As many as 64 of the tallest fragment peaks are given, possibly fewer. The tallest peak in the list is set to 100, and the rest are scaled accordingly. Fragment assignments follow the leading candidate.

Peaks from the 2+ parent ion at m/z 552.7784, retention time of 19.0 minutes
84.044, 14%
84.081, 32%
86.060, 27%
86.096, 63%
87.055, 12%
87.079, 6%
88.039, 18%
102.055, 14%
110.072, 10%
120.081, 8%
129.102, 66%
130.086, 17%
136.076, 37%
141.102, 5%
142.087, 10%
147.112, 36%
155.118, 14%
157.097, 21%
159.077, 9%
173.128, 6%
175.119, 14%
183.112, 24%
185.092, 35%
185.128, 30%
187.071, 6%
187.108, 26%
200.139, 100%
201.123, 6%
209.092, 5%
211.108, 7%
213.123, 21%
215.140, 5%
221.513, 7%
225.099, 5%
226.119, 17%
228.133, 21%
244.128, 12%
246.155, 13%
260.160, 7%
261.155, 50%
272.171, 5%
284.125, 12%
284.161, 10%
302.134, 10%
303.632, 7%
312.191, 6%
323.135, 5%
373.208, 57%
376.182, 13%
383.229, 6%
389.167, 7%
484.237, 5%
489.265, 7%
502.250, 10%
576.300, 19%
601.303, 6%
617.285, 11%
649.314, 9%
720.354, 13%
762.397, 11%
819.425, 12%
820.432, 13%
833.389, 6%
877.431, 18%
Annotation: 147.112: y_1; 261.155: y_2; 376.182: y_3; 489.265: y_4; 576.300: y_5; 762.397: y_6; 877.431: y_7; 228.133: b_2; 129.102: y_1-18; 130.086: y_1-17; 244.128: y_2-17; 211.108: b_2-17; 87.055: a_1; 200.139: a_2; 389.167: int DK(cm)S; 502.250: int LDK(cm)S; 84.081: K-17 immonium; 86.096: L/I immonium; 88.039: D immonium
Top hit: NLDK(cm)SIDNK 75% / something unlisted 25%

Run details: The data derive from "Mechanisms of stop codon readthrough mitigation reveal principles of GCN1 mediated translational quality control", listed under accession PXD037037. Species in the dataset: Caenorhabditis elegans and Homo sapiens. Digest: trypsin. The peptide ions were fragmented by HCD; the mass spectrometer was Q Exactive HF.